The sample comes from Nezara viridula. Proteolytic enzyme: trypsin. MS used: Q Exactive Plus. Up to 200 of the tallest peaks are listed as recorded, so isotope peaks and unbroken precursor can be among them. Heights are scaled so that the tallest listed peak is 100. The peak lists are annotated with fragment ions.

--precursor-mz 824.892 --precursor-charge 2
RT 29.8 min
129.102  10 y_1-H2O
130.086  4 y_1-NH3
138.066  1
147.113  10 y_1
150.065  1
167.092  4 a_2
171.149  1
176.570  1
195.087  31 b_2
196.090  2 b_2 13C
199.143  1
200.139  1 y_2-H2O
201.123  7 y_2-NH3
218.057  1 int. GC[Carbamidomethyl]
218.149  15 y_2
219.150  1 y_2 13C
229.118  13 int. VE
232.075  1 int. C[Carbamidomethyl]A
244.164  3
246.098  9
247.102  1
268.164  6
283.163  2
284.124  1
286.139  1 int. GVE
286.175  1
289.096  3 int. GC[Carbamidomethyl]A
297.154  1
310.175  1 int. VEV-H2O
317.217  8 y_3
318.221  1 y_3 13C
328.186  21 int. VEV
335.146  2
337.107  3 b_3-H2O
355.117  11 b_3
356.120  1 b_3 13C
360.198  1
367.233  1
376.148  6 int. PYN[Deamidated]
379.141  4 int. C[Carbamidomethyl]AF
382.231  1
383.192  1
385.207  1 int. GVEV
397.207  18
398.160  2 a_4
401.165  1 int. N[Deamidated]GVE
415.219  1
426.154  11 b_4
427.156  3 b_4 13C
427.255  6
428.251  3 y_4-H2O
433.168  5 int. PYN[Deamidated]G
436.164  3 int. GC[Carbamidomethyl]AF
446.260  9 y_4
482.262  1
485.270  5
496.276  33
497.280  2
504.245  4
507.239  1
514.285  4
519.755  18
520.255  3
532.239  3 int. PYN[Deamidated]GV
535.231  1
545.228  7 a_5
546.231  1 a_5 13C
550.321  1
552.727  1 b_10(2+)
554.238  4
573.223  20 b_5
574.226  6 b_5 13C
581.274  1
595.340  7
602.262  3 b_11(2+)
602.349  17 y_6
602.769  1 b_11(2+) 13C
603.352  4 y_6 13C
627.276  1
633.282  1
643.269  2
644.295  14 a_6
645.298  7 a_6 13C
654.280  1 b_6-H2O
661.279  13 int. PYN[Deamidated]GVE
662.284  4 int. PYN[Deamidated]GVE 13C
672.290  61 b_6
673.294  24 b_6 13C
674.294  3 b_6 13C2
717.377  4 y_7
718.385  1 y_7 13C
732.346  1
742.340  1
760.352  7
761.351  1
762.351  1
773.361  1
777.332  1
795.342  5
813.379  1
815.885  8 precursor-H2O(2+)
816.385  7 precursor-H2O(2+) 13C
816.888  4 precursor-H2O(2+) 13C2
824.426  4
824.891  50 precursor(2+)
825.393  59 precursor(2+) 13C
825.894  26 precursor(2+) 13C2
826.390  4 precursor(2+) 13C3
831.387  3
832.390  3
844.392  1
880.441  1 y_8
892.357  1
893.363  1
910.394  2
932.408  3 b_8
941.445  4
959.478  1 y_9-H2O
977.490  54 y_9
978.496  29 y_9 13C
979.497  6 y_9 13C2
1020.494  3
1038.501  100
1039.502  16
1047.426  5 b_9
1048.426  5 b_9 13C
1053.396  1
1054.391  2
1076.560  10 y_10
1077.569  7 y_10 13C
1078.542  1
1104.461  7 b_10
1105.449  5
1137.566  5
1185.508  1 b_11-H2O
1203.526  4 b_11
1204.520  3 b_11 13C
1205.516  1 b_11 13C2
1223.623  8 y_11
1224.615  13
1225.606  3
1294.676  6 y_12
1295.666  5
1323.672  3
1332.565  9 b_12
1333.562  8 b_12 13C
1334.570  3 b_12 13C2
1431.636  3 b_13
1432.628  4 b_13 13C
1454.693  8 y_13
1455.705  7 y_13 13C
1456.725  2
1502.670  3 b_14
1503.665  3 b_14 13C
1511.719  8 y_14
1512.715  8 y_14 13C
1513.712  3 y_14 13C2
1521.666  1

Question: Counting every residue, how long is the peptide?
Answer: Peptide length = 15 residues.

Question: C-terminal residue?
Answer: Residue: lysine (K).

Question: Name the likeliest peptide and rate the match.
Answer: HGC[Carbamidomethyl]AFVPYN[Deamidated]GVEVAK
Confidence: high
Could also be: n/a

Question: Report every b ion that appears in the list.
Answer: b2, b3, b4, b5, b6, b8, b9, b10, b11, b12, b13 and b14.

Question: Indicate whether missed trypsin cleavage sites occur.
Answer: The peptide contains none.

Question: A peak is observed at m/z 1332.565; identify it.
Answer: Ion: b_12. m/z: 1332.565. Corresponds to the first 12 residues (HGCAFVPYNGVE), charge 1+.